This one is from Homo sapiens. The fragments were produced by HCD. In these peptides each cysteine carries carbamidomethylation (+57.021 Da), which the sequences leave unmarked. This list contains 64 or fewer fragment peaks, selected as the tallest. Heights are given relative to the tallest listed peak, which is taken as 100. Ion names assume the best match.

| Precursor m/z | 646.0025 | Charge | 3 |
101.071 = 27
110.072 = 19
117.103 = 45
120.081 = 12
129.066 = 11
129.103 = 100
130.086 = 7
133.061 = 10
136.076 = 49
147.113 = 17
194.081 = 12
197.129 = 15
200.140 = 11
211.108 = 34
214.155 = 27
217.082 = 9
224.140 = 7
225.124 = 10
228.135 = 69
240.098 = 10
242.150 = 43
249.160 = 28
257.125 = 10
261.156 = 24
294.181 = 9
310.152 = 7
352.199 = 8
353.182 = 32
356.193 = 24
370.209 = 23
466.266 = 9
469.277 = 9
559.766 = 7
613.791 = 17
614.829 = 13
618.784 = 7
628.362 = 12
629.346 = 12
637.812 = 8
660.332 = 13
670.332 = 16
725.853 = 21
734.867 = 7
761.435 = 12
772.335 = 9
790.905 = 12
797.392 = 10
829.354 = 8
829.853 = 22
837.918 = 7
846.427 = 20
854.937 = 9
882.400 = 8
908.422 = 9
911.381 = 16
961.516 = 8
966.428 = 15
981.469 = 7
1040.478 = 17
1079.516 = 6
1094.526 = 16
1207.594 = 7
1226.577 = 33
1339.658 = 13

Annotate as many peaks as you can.
  133.061 y1
  261.156 y2
  660.332 y6
  797.392 y7
  1040.478 y9
  1226.577 y11
  613.791 y11^2+
  1339.658 y12
  670.332 y12^2+
  790.905 y14^2+
  854.937 y15^2+
  228.135 b2
  356.193 b3
  469.277 b4
  908.422 y8-NH3
  725.853 y13-NH3^2+
  846.427 y15-NH3^2+
  211.108 b2-NH3
  200.140 a2
  370.209 internal-QQL
  101.071 immonium Q
  110.072 immonium H

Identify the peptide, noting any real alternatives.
{"VQQLQISVDQHGDNLKN": "99%"}

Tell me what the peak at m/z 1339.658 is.
You are looking at y12 at m/z 1339.658, which corresponds to the last 12 residues (ISVDQHGDNLKN), charge 1+.

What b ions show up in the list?
b2, b3 and b4.

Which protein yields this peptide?
Keratin, type II cytoskeletal 4 (KRT4, P19013), residues 334 to 350.

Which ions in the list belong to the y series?
y1, y2, y6, y7, y9, y11, y12, y14 and y15.